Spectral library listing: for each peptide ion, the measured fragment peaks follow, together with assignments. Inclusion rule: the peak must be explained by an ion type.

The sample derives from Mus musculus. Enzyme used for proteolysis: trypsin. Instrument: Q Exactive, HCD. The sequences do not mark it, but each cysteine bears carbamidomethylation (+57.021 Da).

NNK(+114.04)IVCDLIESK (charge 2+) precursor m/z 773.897
129.102 16.8 "y1-H2O"
130.086 6.4 "y1-NH3"
147.112 11.6 "y1"
212.066 5.7 "b2-NH3"
229.093 12.0 "b2"
234.145 43.0 "y2"
345.176 26.3 "y3-H2O"
356.230 9.8 "K(+114.04)I internal"
357.187 11.3 "NK(+114.04) internal"
363.186 41.2 "y3"
389.150 4.5 "CDL internal"
454.204 35.6 "b3-NH3"
470.269 4.0 "NK(+114.04)I internal"
471.230 45.7 "b3"
476.271 18.7 "y4"
488.219 11.5 "IVCD internal"
556.323 3.6 "a4"
567.287 14.8 "b4-NH3"
584.315 20.2 "b4"
589.358 22.3 "y5"
659.856 14.4 "y10++"
666.354 5.7 "b5-NH3"
683.383 6.3 "b5"
704.383 15.8 "y6"
716.875 21.0 "y11++"
765.384 11.8 "prec-NH3++"
864.410 61.7 "y7"
963.482 100.0 "y8"
1071.533 4.4 "b8"
1076.564 81.9 "y9"
1318.702 10.7 "y10"
Estimated confidence: 99%

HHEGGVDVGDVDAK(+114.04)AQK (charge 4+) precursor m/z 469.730
130.086 27.9 "y1-NH3"
147.113 47.7 "y1"
231.098 11.0 "b4++"
258.144 18.0 "y2-NH3"
259.609 12.0 "b5++"
272.124 24.4 "GVD internal"
275.125 42.5 "b2"
346.208 32.8 "y3"
366.656 100.0 "b7++"
387.151 18.7 "DVGD internal"
442.244 18.9 "K(+114.04)AQ internal"
444.702 14.8 "b9++"
502.215 29.8 "b10++"
518.210 60.4 "b5"
588.350 26.9 "y4"
617.280 25.6 "b6"
659.382 34.6 "y5"
732.308 78.1 "b7"
774.411 57.2 "y6"
1003.421 13.1 "b10"
1045.525 18.4 "y9"
Estimated confidence: 99%

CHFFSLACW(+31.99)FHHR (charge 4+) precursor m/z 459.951
133.043 17.6 "a1"
173.128 31.3 "SL-CO internal"
175.119 69.4 "y1"
201.123 23.0 "SL internal"
204.079 10.5 "AC-CO internal"
232.074 16.4 "AC internal"
275.125 3.8 "HH internal"
285.134 4.4 "HF internal"
295.147 3.9 "y2-NH3"
298.096 100.0 "b2"
312.177 69.5 "y2"
331.131 3.4 "b5-H2O++"
340.137 4.1 "b5++"
379.106 11.0 "CW(+31.99) internal"
399.177 10.2 "y5-NH3++"
407.693 13.8 "y5++"
427.157 4.4 "b3-H2O"
445.164 72.4 "b3"
449.235 42.8 "y3"
450.143 12.8 "ACW(+31.99) internal"
479.191 16.2 "y6-NH3++"
487.705 73.6 "y6++"
523.224 94.6 "y7++"
526.173 4.4 "CW(+31.99)F internal"
564.234 4.1 "a4"
579.763 18.9 "y8++"
592.232 25.0 "b4"
596.303 29.5 "y4"
661.254 40.3 "b5-H2O"
679.264 31.2 "b5"
774.338 4.2 "b6-H2O"
792.346 4.3 "b6"
797.353 14.0 "y5-NH3"
814.375 23.2 "y5"
974.400 8.0 "y6"
1045.439 9.2 "y7"
Estimated confidence: 90%

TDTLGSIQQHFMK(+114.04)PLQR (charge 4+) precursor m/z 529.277
171.112 3.9 "LG internal"
173.128 14.9 "SI-CO internal"
175.118 19.1 "y1"
187.144 70.4 "TL-CO internal"
189.087 40.3 "a2"
199.071 5.1 "b2-H2O"
201.124 6.6 "SI internal"
215.138 9.8 "TL internal"
217.082 62.8 "b2"
257.162 4.0 "y4++"
258.144 4.8 "LGS internal"
285.134 3.8 "HF internal"
300.119 15.8 "b3-H2O"
303.178 16.0 "y2"
318.129 20.8 "b3"
416.262 11.7 "y3"
496.289 5.8 "y4-NH3"
513.316 100.0 "y4"
557.256 4.9 "b6-H2O"
585.812 16.9 "y8++"
641.333 20.4 "y9-NH3++"
649.849 4.5 "y9++"
705.361 42.7 "y10-NH3++"
713.871 13.3 "y10++"
755.451 15.3 "y5"
770.411 16.8 "y11++"
813.927 12.2 "y12++"
833.441 12.2 "y13-H2O++"
842.441 67.8 "y13++"
886.501 19.6 "y6"
898.986 10.9 "y14++"
1033.563 22.2 "y7"
1170.621 17.0 "y8"
Estimated confidence: 99%